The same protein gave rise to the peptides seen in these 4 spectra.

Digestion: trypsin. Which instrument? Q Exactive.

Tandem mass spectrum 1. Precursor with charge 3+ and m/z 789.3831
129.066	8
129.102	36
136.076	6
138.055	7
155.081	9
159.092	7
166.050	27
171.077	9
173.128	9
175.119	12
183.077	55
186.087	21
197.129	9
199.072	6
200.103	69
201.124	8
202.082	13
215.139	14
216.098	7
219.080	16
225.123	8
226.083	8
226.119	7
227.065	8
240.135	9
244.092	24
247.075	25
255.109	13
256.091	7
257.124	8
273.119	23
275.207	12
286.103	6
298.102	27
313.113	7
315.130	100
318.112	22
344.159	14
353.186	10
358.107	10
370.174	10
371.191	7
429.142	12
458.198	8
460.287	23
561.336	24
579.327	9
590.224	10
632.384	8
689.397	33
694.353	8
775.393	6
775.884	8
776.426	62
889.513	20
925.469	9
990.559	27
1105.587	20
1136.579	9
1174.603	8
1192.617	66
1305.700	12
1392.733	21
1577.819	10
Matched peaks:
129.066: internal-AG
129.102: y1-H2O
173.128: internal-SI-CO
183.077: b2-NH3
186.087: internal-NA
197.129: internal-TL-H2O
200.103: b2
201.124: internal-SI
202.082: internal-SN
215.139: internal-TL
216.098: internal-QS
219.080: internal-DM-CO
244.092: internal-QD
247.075: internal-DM
255.109: internal-ASN-H2O
257.124: internal-AGQ
273.119: internal-ASN
275.207: y2
298.102: b3-NH3
315.130: b3
318.112: internal-DMA
344.159: internal-ASNA
429.142: b4-NH3
460.287: y4
561.336: y5
689.397: y7
776.426: y8
889.513: y9
925.469: y19^2
990.559: y10
1105.587: y11
1174.603: y12-H2O
1192.617: y12
1305.700: y13
1392.733: y14
1577.819: y16
Call: AQDMASNAGQSISDTLSGATGQKK (99%)

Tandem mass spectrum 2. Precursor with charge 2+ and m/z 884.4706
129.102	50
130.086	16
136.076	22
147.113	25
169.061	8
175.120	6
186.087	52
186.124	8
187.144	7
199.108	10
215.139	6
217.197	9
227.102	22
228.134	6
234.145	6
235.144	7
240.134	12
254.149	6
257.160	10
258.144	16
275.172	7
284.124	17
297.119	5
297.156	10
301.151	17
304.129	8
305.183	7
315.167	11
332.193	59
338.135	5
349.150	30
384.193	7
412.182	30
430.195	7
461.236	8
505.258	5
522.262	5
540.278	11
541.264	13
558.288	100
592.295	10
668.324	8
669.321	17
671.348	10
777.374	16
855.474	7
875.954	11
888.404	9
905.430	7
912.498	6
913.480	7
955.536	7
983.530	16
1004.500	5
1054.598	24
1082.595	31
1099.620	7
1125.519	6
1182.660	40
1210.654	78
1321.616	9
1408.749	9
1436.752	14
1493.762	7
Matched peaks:
129.102: y1-H2O
130.086: y1-NH3
147.113: y1
186.087: internal-GQ
187.144: a2
199.108: internal-PE-CO
215.139: b2
227.102: internal-PE
228.134: internal-VQ
254.149: b3-H2O
257.160: y2-H2O
258.144: y2-NH3
275.172: y2
284.124: internal-PEG
315.167: y3-NH3
332.193: y3
412.182: internal-QPEG
461.236: y4
540.278: y5-H2O
541.264: y5-NH3
558.288: y5
669.321: y6-NH3
671.348: b7
855.474: b9
875.954: p-NH3^2
912.498: b10
913.480: y9
955.536: a11
983.530: b11
1054.598: a12
1082.595: b12
1182.660: a13
1210.654: b13
1408.749: a15
1436.752: b15
1493.762: b16
Call: LTGAGDRIAGAVQPEGQK (99%)

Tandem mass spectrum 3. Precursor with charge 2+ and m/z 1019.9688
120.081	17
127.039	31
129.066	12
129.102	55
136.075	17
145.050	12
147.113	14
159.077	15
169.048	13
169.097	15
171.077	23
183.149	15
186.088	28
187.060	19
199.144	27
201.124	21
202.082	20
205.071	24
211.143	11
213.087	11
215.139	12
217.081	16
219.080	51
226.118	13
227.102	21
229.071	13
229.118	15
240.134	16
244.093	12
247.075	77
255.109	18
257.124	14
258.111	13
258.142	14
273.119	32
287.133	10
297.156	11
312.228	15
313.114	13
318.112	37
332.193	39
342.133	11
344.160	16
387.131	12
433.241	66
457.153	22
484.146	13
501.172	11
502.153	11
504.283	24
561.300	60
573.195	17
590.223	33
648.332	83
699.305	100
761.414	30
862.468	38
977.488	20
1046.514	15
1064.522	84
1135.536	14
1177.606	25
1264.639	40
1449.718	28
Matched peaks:
129.066: internal-AG
129.102: y1-H2O
147.113: y1
159.077: internal-AS
186.088: internal-NA
201.124: internal-SI
202.082: internal-SN
215.139: internal-TL
217.081: internal-DT
219.080: a2
247.075: b2
255.109: internal-ASN-H2O
257.124: internal-AGQ
258.142: y2-NH3
273.119: internal-ASN
287.133: internal-TGQ
318.112: b3
332.193: y3
344.160: internal-ASNA
387.131: b4-H2O
433.241: y4
501.172: b5-H2O
504.283: y5
561.300: y6
573.195: b6-NH3
590.223: b6
648.332: y7
761.414: y8
862.468: y9
977.488: y10
1046.514: y11-H2O
1064.522: y11
1177.606: y12
1264.639: y13
1449.718: y15
Call: DMASNAGQSISDTLSGATGQK (99%)

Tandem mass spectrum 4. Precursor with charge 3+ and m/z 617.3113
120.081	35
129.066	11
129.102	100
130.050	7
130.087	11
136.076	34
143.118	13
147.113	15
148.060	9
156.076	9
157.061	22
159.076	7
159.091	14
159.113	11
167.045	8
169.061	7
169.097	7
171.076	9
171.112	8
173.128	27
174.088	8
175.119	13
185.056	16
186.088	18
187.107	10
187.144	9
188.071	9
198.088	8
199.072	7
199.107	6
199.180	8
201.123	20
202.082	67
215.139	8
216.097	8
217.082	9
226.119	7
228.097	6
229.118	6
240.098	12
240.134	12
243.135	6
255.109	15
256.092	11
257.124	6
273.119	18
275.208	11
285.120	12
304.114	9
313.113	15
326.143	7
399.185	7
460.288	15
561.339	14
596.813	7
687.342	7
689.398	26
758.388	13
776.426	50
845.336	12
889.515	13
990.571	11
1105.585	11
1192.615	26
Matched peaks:
129.102: y1-H2O
130.087: y1-NH3
147.113: y1
174.088: a2
185.056: b2-NH3
198.088: internal-SGA-H2O
202.082: b2
216.097: internal-SGA
255.109: b3-H2O
256.092: b3-NH3
257.124: internal-AGQ
273.119: b3
275.208: y2
304.114: internal-SDT
313.113: b4-NH3
460.288: y4
561.339: y5
596.813: y12^2
689.398: y7
776.426: y8
889.515: y9
1105.585: y11
1192.615: y12
Call: SNAGQSISDTLSGATGQKK (99%)

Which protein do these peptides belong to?
Chaperone/heat shock protein-like protein Hsp12 (AA0117_g7995, A0A177DZ48, Alternaria alternata).

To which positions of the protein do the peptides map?
LTGAGDRIAGAVQPEGQK (33-50), AQDMASNAGQSISDTLSGATGQKK (78-101), DMASNAGQSISDTLSGATGQK (80-100), SNAGQSISDTLSGATGQKK (83-101).

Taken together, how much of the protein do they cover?
42 out of 101 residues (42%).